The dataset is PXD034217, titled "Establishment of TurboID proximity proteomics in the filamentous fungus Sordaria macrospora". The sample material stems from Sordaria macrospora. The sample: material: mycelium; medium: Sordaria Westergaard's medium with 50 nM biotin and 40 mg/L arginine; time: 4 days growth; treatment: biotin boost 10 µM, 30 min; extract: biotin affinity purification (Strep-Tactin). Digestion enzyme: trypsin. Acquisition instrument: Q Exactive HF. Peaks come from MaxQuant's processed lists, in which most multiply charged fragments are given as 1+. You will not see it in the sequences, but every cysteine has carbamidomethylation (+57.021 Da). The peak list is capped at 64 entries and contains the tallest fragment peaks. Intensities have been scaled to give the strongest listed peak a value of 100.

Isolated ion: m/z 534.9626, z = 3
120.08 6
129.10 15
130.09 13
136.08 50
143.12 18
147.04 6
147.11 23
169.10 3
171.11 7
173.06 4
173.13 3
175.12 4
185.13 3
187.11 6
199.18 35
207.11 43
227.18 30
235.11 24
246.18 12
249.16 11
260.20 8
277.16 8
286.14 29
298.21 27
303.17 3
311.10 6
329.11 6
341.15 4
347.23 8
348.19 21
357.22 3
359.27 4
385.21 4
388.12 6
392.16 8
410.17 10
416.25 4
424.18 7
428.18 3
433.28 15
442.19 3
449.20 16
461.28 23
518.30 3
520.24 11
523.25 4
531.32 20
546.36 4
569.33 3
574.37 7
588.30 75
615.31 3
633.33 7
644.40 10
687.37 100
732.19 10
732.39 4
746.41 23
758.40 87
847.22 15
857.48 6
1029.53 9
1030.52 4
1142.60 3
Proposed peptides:
* LLAYLGDVAVN(-nh3)GSSIK (prob. 70%)
Measured neutral mass: 1601.866 Da
Peak assignments:
mz,ion
147.11,y1
260.20,y2
347.23,y3
588.30,y6
687.37,y7
758.40,y8
857.48,y9
1029.53,y11
1142.60,y12
227.18,b2
298.21,b3
461.28,b4
574.37,b5
746.41,b7
129.10,y1-H2O
130.09,y1-NH3
416.25,y4-H2O
286.14,y6-NH3^2
199.18,a2
433.28,a4
546.36,a5
143.12,LG-CO internal
171.11,LG internal
173.06,GD internal
185.13,LA internal
207.11,AY-CO internal
235.11,AY internal
249.16,YL-CO internal
277.16,YL internal
329.11,N(-nh3)GSS internal
341.15,VN(-nh3)GS internal
348.19,LAY internal
385.21,LGDV internal
449.20,YLGD internal
136.08,imm(Y)